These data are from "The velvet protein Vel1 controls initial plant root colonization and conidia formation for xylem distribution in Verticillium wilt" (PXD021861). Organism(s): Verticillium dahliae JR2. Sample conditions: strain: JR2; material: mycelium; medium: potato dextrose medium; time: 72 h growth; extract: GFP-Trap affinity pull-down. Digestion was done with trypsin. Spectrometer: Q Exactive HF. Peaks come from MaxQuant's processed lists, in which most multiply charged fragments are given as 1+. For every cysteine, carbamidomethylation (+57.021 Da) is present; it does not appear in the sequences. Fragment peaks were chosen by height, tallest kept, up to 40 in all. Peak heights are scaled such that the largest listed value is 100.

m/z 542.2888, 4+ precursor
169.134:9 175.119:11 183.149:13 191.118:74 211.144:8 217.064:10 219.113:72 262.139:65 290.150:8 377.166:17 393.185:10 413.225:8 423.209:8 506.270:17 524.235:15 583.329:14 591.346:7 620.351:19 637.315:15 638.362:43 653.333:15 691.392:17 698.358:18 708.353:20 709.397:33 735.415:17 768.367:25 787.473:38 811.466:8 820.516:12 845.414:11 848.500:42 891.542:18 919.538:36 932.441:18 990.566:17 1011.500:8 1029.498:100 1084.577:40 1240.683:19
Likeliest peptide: FAAPSRPLSPLPSHALFN(deam)DK [firm, 99%]
PTMs: deamidation on N18
Monoisotopic mass: 2165.1269 Da
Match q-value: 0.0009
Residues the ladder does not order: F1-A2, P4-L11, D19-K20
Peaks accounted for:
int(PL-CO) 183.149
a2 191.118
int(PL) 211.144
b2 219.113
y2 262.139
b3 290.150
y3 377.166
int(PSHA) 393.185
y7²⁺ 423.209
int(PSHAL) 506.270
y4 524.235
y5 637.315
int(PSRPLS) 638.362
y6 708.353
y7 845.414
y8 932.441
y9 1029.498